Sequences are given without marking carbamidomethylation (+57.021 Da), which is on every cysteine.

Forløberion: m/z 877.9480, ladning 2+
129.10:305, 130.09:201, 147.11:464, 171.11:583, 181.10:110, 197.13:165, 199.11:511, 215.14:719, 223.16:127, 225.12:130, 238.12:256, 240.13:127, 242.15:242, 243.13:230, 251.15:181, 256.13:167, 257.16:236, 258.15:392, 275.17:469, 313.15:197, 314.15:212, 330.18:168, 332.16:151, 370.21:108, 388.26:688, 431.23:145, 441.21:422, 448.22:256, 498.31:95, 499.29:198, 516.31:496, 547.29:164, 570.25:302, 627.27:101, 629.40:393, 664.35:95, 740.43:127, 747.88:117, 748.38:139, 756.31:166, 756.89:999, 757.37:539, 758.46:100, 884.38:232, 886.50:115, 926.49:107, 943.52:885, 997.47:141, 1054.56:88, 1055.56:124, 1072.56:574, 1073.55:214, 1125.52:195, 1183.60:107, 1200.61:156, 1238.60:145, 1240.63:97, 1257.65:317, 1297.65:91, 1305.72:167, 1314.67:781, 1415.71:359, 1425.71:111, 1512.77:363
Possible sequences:
- ELPTGGQEGEQLQLQK	secure
Mods: none
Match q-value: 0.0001
Protein: Synaptosomal-associated protein 47 (Snap47, Q8R570)
Residues the ladder does not order: E1-L2, E10-Q11
Identified fragments:
147.11,y1
275.17,y2
388.26,y3
516.31,y4
629.40,y5
886.50,y7
943.52,y8
1072.56,y9
1200.61,y10
1257.65,y11
1314.67,y12
1415.71,y13
1512.77,y14
756.89,y14++
243.13,b2
129.10,y1-H2O
130.09,y1-NH3
257.16,y2-H2O
258.15,y2-NH3
498.31,y4-H2O
499.29,y4-NH3
740.43,y6-NH3
926.49,y8-NH3
1054.56,y9-H2O
1183.60,y10-NH3
1240.63,y11-NH3
747.88,y14-H2O++
748.38,y14-NH3++
225.12,b2-H2O
215.14,a2
171.11,internal PT-CO
181.10,internal PT-H2O
199.11,internal PT
238.12,internal PTG-H2O
242.15,internal QL
256.13,internal PTG
313.15,internal PTGG
370.21,internal QLQ
441.21,internal PTGGQ
570.25,internal PTGGQE

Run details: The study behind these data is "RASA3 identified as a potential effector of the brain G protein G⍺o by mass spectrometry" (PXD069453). In terms of species, the sample is from Mus musculus. Conditions of this sample: material: whole brain lysate immunoprecipitate; treatment: anti-Gαo IP, GDP; dose: 100 µM nucleotide; extract: gel plug in-gel tryptic digest. The digest was prepared with trypsin. The spectra come from Q Exactive Plus, and fragmentation was by HCD.